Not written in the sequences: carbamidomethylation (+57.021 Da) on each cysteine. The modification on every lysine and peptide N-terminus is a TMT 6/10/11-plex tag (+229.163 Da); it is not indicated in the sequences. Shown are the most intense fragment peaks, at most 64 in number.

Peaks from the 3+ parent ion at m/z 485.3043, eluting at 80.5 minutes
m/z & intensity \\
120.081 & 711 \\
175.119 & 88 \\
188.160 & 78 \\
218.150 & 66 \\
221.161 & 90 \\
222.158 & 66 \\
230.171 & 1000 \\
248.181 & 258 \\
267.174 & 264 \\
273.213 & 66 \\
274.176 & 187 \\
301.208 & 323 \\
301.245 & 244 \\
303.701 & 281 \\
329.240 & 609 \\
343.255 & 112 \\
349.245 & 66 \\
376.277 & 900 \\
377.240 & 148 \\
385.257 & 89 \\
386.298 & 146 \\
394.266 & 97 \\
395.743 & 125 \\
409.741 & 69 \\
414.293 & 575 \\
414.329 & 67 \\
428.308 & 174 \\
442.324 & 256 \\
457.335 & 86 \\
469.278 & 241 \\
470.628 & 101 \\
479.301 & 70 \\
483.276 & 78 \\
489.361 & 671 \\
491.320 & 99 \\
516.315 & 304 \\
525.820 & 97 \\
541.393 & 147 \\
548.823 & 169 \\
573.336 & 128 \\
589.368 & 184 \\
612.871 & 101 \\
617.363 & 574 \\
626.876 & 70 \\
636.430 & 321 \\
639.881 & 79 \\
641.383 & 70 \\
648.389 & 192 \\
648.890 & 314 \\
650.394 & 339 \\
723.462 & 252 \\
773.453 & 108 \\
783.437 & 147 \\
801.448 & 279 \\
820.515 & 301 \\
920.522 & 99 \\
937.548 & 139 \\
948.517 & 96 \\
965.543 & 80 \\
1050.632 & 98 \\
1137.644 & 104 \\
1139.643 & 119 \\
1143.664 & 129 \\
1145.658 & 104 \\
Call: FRTPSFLK (confident)
Mods: only the fixed ones
Elemental formula: C64[13C]8H114N14[15N]2O15
Calculated mass: 1452.8859 Da
Intensity explained: 48%
Order taken from the database: none
Peak labels: 376.28 (y1), 489.36 (y2), 636.43 (y3), 723.46 (y4), 820.52 (y5), 274.18 (y5+++), 377.24 (b1), 267.17 (b2++), 409.74 (b5++), 965.54 (b6), 483.28 (b6++), 516.32 (b2-NH3), 617.36 (b3-NH3), 801.45 (b5-NH3), 948.52 (b6-NH3), 349.25 (a1), 937.55 (a6), 479.30 (p-H2O+++), 120.08 (imm. F), 230.17 (intact tag)

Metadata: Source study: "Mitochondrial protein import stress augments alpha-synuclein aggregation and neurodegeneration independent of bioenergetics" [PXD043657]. Species sampled: Mus musculus. Conditions of this sample: material: spinal cord, Triton X-100 insoluble fraction; extract: 0.5% Triton X-100 insoluble fraction. Digestion of the proteins employed trypsin. Recorded on Orbitrap Fusion Lumos.